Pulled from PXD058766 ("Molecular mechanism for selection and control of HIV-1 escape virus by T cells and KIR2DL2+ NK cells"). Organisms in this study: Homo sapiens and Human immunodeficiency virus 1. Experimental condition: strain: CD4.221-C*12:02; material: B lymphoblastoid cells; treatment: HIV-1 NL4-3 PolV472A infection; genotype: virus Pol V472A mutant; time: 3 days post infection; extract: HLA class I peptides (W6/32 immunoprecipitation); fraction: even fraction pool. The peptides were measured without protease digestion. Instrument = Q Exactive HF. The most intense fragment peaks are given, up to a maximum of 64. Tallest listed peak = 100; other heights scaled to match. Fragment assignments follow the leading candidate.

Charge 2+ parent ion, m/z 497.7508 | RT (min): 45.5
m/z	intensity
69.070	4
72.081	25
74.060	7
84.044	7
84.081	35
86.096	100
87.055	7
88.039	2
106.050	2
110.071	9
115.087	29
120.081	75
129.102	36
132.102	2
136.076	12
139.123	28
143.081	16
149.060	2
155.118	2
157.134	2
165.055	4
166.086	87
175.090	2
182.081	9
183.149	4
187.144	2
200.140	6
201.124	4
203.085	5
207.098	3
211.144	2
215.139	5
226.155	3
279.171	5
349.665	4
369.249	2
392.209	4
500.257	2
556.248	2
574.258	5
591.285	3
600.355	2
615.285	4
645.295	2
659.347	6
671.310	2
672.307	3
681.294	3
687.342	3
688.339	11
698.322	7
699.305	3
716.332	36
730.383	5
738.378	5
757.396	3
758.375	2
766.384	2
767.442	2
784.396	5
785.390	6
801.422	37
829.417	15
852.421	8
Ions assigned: 74.060 [imm(T)]; 86.096 [imm(L/I)]; 87.055 [imm(N)]; 88.039 [imm(D)]; 115.087 [a2]; 120.081 [imm(F)]; 143.081 [b2]; 166.086 [y1]; 187.144 [internal TI-CO]; 215.139 [internal TI]; 279.171 [y2]; 349.665 [b7-H2O++]; 500.257 [b5]; 615.285 [b6]; 688.339 [a7]; 698.322 [b7-H2O]; 699.305 [b7-NH3]; 716.332 [b7]; 738.378 [y6]; 801.422 [a8]; 829.417 [b8]; 852.421 [y7]
Proposed peptide: AANSRDTIF
Estimated probability: 99%
Alternative assignments: none close
Modifications: none
Formula: C42H67N13O15
Explained intensity: 63%
Order not fixed by the main ion series: S4-R5